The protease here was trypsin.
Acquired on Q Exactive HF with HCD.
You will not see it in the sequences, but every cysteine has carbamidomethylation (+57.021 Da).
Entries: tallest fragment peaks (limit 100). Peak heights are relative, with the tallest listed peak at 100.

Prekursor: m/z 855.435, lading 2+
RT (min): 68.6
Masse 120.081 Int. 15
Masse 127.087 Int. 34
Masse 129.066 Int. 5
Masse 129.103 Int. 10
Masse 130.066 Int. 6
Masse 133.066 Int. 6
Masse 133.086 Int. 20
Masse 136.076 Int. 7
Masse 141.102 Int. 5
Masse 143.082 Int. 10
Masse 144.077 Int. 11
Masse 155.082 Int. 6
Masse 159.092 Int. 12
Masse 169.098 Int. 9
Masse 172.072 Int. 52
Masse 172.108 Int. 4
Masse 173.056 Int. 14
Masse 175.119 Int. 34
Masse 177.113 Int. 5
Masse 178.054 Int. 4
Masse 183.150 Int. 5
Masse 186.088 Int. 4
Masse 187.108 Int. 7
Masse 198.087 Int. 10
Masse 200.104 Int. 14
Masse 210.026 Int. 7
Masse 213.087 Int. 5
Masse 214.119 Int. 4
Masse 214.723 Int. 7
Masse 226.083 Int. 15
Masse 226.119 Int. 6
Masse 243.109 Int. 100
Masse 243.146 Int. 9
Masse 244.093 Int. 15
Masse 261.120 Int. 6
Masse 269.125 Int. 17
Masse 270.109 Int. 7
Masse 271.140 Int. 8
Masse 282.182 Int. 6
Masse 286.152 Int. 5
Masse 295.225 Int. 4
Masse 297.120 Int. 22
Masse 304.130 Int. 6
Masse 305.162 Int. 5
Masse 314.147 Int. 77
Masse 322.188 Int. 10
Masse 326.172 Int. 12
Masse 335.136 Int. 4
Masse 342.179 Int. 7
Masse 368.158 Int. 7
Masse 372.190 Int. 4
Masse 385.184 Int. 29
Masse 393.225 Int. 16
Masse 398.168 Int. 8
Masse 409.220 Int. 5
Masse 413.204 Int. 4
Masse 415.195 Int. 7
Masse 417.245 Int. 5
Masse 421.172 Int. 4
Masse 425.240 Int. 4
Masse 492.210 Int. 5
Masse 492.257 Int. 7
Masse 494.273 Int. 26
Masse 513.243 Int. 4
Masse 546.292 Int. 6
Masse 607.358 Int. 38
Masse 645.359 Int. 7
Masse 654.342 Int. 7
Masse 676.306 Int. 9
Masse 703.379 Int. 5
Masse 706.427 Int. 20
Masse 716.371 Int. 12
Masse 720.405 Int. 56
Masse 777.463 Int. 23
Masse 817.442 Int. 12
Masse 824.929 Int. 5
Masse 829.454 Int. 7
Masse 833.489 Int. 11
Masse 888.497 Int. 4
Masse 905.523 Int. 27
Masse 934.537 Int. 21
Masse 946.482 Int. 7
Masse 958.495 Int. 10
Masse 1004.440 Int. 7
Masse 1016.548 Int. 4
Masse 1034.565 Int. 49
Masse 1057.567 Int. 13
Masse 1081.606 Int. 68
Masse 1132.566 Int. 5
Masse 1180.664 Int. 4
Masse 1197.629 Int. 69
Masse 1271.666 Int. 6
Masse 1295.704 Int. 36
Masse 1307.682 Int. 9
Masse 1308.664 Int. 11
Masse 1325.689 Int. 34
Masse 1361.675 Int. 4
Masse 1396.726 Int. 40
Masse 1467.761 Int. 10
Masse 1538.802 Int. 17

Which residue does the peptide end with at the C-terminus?
It is arginine (R).

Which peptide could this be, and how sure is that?
[Carbamyl]-QAAAQYEQAVLTAFR - 90%

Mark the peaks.
120.08  immonium F
136.08  immonium Y
143.08  internal-AA
144.08  a1
172.07  b1
172.11  internal-AQ-CO
175.12  y1
200.10  internal-AQ
214.12  internal-AAA
226.08  b2-NH3
243.11  b2
271.14  internal-AAQ
286.15  a3
297.12  b3-NH3
305.16  y2-NH3
314.15  b3
322.19  y2
342.18  internal-AAAQ
368.16  b4-NH3
385.18  b4
393.23  y3
421.17  internal-QYE
492.21  internal-AQYE
494.27  y4
513.24  b5
607.36  y5
654.34  y11-H2O²⁺
676.31  b6
706.43  y6
777.46  y7
888.50  y8-NH3
905.52  y8
1004.44  b9
1016.55  y9-H2O
1034.57  y9
1197.63  y10
1307.68  y11-H2O
1308.66  y11-NH3
1325.69  y11
1396.73  y12
1467.76  y13
1538.80  y14

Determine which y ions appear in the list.
y1, y2, y3, y4, y5, y6, y7, y8, y9, y10, y11, y12, y13 and y14.

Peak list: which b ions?
b1, b2, b3, b4, b5, b6 and b9.

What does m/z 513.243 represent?
m/z 513.243 is due to b5, that is, the first 5 residues (QAAAQ), charge 1+.

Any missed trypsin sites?
No site was missed.